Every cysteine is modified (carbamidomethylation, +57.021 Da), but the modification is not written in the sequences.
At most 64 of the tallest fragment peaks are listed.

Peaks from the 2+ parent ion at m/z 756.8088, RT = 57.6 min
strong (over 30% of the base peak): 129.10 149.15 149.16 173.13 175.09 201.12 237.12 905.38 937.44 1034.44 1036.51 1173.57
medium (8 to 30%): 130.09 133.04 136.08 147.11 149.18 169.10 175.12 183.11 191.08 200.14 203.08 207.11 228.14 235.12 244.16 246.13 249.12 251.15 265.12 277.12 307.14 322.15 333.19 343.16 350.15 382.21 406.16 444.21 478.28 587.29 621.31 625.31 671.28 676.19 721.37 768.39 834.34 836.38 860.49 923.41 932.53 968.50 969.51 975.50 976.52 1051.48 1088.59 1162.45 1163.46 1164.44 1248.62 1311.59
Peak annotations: 129.10 is y1-18; 130.09 is y1-17; 133.04 is imm(C(cam)); 136.08 is imm(Y); 147.11 is y1; 175.09 is a2; 203.08 is b2; 307.14 is y2; 322.15 is a3; 350.15 is b3; 406.16 is internal-FEE; 671.28 is y5; 834.34 is y6; 905.38 is y7; 1034.44 is y8; 1163.46 is y9
Peptide candidates: {"AMFEEAYSNYCK": 0.99}
Theoretical neutral mass: 1511.6061 Da; Precursor mass error: -2.0 ppm; Intensity explained: 25%; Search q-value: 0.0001; Protein: Atypical kinase COQ8A, mitochondrial (COQ8A, Q8NI60); Location: 631-642; Residues the ladder does not order: A1-M2, S8-Y10

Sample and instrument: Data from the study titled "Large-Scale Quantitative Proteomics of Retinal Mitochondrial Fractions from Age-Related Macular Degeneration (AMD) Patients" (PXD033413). Source organism: Homo sapiens. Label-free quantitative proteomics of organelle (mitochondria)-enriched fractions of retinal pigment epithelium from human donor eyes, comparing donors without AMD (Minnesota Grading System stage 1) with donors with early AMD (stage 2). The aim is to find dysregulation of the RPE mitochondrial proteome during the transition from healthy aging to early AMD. Sample conditions: material: retinal pigment epithelium, organelle-enriched fraction; clinical group: no AMD (Minnesota Grading System stage 1). Proteolysis was carried out with trypsin. Instrument used: Orbitrap Fusion Lumos.